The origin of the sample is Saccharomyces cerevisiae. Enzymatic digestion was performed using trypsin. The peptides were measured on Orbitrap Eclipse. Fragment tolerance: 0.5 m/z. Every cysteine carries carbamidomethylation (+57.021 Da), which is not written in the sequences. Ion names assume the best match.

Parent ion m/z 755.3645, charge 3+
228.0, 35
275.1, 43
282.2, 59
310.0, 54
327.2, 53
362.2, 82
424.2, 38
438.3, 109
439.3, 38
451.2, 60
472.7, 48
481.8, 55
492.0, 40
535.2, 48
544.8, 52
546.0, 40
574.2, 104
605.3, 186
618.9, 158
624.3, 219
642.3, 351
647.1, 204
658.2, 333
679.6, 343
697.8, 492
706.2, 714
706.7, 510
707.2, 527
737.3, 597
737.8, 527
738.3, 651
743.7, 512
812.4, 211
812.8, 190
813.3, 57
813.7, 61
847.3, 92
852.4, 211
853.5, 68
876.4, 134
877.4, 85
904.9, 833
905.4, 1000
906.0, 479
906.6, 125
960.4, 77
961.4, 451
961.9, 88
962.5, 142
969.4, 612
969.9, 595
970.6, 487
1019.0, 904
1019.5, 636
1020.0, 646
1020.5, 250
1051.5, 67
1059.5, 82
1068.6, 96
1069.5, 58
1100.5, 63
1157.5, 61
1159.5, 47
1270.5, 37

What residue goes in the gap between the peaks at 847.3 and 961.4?
A residue mass of 114.0, that of asparagine (N), matches the observed gap of 114.1.

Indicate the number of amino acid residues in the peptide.
The peptide has 20 residues.

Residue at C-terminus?
Lysine (K)

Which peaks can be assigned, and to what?
y16(2+) at 905.4; y18(2+) at 1019.0; y17(2+) at 969.4; b7-18 at 737.3; y12(2+) at 697.8; y8 at 961.4; y18(3+) at 679.6; y11(2+) or b6-17 at 624.3; b8-18 at 852.4; y14(2+) at 812.4; y5 at 605.3; y15(2+) at 876.4; b4-18 at 438.3; y10(2+) at 574.2; y19(2+) at 1068.6; y7 at 847.3; y3 at 362.2; b19(2+) or y19-18(2+) at 1059.5; b10-18 at 1100.5; b11-18 at 1157.5; b3-17 at 310.0; b3 at 327.2; y2 at 275.1; y7(2+) at 424.2; b2 at 228.0

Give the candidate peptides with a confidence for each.
#1 QVVEGQNDFTGKNIENESQK	99%

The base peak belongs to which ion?
You are looking at y16(2+) at m/z 905.4, which corresponds to the last 16 residues (GQNDFTGKNIENESQK), charge 2+.

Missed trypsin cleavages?
1: after K12.

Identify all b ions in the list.
b2 and b3.